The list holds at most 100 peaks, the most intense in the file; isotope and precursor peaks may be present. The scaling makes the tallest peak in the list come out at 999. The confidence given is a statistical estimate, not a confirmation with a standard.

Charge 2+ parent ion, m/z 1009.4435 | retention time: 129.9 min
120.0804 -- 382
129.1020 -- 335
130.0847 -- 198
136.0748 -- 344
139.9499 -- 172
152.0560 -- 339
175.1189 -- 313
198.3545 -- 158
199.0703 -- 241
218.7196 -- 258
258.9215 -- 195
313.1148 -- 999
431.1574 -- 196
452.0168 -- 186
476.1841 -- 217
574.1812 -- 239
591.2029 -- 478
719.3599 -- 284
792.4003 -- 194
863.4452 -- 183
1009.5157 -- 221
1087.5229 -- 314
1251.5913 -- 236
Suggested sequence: [Delta:H(2)C(2)]-DGNYDIYGM[Oxidation]DIGSSAIER
Certainty: about even
Observed mass: 2016.872 Da
What each peak is: 313.1148: b3; 591.2029: b5; 136.0748: Imm-Y; 175.1189: y1; 719.3599: y7; 199.0703: b2; 574.1812: b5-NH3; 476.1841: b4

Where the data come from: The study's record names Candida albicans and Proteus mirabilis HI4320. Sample details: strain: HI4320; medium: KBM cell culture medium; treatment: none (unconditioned medium); time: 5 h. Protease for the digest: trypsin. The spectra were recorded on Q Exactive HF.